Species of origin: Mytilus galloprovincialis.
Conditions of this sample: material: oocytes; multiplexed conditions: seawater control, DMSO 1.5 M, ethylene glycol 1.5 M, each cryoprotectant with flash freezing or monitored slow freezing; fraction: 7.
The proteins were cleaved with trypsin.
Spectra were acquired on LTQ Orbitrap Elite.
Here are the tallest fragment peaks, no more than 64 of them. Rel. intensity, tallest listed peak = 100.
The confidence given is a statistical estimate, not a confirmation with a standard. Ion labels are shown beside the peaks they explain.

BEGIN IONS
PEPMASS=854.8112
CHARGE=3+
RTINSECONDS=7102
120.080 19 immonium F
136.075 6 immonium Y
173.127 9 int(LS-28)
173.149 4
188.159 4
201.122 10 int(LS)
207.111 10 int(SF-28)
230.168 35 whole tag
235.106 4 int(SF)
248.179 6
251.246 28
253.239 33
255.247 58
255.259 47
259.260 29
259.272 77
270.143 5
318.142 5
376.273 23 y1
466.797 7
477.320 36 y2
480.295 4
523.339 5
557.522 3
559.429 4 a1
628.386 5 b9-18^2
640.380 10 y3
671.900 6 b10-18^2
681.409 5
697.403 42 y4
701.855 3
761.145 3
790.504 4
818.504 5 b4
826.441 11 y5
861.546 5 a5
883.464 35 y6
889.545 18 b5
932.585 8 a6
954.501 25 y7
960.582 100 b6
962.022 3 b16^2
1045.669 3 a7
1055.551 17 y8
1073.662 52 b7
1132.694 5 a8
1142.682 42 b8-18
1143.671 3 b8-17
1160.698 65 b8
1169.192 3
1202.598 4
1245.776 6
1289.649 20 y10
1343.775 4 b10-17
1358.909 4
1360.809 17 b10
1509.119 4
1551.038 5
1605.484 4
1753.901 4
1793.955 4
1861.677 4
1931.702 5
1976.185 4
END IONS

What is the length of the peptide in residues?
19 amino acid residues.

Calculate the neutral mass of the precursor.
2561.412 Da; that is (m/z − 1.00728) times 3.

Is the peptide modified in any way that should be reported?
Yes, it is modified: a TMT 6/10/11-plex tag on the N-terminus, a TMT 6/10/11-plex tag on K1 and a TMT 6/10/11-plex tag on K19.

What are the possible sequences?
{"(+229.16)-K(+229.16)GSSAALSISFTAGEGYTK(+229.16)": "99%"}